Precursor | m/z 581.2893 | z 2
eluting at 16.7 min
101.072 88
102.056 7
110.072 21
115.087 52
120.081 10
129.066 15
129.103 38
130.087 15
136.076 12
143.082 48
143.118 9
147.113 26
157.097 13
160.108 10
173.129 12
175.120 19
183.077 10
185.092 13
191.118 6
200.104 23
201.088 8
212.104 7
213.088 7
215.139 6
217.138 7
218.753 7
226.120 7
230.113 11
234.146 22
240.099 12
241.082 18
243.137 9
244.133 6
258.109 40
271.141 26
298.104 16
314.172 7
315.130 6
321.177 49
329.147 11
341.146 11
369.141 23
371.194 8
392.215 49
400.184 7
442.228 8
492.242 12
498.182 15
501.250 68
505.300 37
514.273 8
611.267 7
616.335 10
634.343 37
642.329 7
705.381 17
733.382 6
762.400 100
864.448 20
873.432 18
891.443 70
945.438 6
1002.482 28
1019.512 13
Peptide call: AAQEGAELASSK (0.90)
PTMs: none
Calculated mass: 1160.5673 Da
Error: -2.8 ppm
Share of listed intensity explained: 75%
Cleavages seen: 10 of 11
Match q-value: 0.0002
Order taken from the database: none
Marked peaks:
147.113: y1 +K
234.146: y2 +S
321.177: y3 +S
392.215: y4 +A
505.300: y5 +L
634.343: y6 +E
705.381: y7 +A
762.400: y8 +G
891.443: y9 +E
1019.512: y10 +Q
143.082: b2 +AA
271.141: b3 +Q
400.184: b4 +E
129.103: y1-H2O
130.087: y1-NH3
616.335: y6-H2O
873.432: y9-H2O
1002.482: y10-NH3
501.250: y10-H2O++
115.087: a2
129.066: internal GA
183.077: internal AE-H2O
200.104: internal AQ
201.088: internal AE
215.139: internal EL-CO
230.113: internal QE-CO
240.099: internal QE-H2O
243.137: internal EL
258.109: internal QE
314.172: internal AEL
315.130: internal QEG
329.147: internal AQE
371.194: internal GAEL
101.072: imm Q
102.056: imm E

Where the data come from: The protease here was trypsin. Analysis was carried out on Q Exactive.